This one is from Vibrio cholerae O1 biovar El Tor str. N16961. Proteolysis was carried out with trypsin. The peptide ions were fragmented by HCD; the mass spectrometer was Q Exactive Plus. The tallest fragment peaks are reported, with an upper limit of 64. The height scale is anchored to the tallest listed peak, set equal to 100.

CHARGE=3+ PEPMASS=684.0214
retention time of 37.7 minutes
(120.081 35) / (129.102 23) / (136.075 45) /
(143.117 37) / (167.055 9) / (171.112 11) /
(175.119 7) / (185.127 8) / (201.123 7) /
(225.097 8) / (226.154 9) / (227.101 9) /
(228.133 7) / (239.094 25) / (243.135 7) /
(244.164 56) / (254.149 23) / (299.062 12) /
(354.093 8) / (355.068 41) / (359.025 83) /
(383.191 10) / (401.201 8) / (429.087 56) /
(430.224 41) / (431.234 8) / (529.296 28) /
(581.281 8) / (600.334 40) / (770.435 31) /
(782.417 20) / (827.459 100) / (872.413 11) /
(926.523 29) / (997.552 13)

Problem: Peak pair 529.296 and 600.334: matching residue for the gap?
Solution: The residue mass of alanine (A) is 71.037, which matches the gap of 71.038.

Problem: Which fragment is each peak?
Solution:
120.08,imm F
129.10,y1-H2O
136.08,imm Y
143.12,a2
171.11,b2
185.13,internal LA
226.15,y2-H2O
227.10,internal EP
228.13,internal AVG
244.16,y2
254.15,b3-H2O
383.19,b4-H2O
401.20,b4
430.22,y4
529.30,y5
600.33,y6
770.44,y8
827.46,y9
872.41,b9-H2O
926.52,y10
997.55,y11

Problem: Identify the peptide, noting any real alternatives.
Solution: GLTEIGFDGYAVGGLAVGEPK, probability 99%

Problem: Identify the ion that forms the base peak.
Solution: The identity of the m/z 827.459 peak is y9: the last 9 residues (GGLAVGEPK), charge 1+.

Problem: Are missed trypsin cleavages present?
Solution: No.

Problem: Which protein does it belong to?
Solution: Queuine tRNA-ribosyltransferase (tgt, Q9KTY9), residues 203 to 223.

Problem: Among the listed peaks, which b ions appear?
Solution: b2 and b4.